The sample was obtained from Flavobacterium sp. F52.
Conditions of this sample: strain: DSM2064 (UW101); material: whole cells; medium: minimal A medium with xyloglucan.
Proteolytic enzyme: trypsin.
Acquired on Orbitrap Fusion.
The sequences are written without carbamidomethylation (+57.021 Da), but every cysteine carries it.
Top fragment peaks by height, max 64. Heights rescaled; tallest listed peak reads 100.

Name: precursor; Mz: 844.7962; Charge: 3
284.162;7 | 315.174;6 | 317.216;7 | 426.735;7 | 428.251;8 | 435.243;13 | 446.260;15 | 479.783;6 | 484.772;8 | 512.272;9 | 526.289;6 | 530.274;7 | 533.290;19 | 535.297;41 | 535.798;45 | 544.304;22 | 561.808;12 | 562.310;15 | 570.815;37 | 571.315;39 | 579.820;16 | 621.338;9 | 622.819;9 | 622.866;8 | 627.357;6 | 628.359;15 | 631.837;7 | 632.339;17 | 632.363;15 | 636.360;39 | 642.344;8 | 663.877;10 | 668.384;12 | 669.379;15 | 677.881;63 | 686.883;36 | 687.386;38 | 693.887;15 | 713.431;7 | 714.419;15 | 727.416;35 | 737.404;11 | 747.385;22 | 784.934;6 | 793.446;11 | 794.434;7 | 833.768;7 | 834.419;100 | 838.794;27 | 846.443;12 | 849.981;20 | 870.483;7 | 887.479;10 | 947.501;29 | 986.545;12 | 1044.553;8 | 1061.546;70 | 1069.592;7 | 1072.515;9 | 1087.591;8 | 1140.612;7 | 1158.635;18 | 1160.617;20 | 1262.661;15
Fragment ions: 317.216 is y3, 446.260 is y4, 533.290 is y5, 632.363 is y6, 747.385 is y7, 834.419 is y8, 947.501 is y9, 1061.546 is y10, 1160.617 is y11, 428.251 is b4, 628.359 is b6, 887.479 is b9, 986.545 is b10, 1087.591 is b11, 544.304 is b11(2+), 1158.635 is b12, 579.820 is b12(2+), 636.360 is b13(2+), 686.883 is b14(2+), 793.446 is b16(2+), 849.981 is b17(2+), 622.819 is y12-NH3(2+), 1044.553 is y21-NH3(2+), 435.243 is b9-H2O(2+), 484.772 is b10-H2O(2+), 1069.592 is b11-H2O, 535.297 is b11-H2O(2+), 535.798 is b11-NH3(2+), 1140.612 is b12-H2O, 570.815 is b12-H2O(2+), 571.315 is b12-NH3(2+), 627.357 is b13-H2O(2+), 677.881 is b14-H2O(2+), 727.416 is b15-H2O(2+), 784.934 is b16-NH3(2+), 838.794 is precursor-H2O(3+), 687.386 is b14(2+) 13C
Peptide matches:
* KVAESLGTTVTALTVNISDVSELGK	0.99
Mods: none; Molecular formula: C109H190N28O40; Explained intensity: 77%; Cleavages seen: 16 of 24; Measured neutral mass: 2531.367 Da; Residues whose order the peaks leave open: K1-E4, S5-L6, G7-T9, L23-K25